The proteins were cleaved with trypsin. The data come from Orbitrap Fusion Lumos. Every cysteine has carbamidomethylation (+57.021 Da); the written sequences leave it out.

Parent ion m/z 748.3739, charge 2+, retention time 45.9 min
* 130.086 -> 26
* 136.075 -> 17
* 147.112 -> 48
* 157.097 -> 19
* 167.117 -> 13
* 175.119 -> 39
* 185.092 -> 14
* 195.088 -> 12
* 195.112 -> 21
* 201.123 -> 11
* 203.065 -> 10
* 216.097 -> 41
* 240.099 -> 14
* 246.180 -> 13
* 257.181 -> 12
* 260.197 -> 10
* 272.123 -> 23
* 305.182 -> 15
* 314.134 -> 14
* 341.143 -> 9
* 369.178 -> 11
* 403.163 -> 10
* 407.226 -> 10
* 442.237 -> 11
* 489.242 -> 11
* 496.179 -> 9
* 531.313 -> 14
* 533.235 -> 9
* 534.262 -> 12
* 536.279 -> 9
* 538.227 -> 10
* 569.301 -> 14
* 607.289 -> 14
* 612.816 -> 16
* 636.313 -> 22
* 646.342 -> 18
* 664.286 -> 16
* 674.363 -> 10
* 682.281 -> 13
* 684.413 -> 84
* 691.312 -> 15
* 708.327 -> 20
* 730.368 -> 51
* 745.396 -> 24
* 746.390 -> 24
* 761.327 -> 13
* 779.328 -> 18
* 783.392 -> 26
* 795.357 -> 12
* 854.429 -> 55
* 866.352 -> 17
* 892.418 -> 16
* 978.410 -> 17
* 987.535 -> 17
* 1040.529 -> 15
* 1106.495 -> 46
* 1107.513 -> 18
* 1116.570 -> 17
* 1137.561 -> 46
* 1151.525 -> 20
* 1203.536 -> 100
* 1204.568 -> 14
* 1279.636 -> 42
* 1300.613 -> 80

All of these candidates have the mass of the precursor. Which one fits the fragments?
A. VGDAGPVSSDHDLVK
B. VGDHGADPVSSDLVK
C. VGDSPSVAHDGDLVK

Option: C; peptide: VGDSPSVAHDGDLVK. Number of matched b and y ions: 5 for A, 5 for B and 11 for C.

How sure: 99%
Assigned peaks: {"130.086": "y1-NH3+", "147.112": "y1+", "157.097": "b2+", "246.180": "y2+", "272.123": "b3+", "341.143": "b4-H2O+", "531.313": "y5+", "569.301": "y11++", "612.816": "y12++", "646.342": "y6+", "783.392": "y7+", "854.429": "y8+", "1040.529": "y10+"}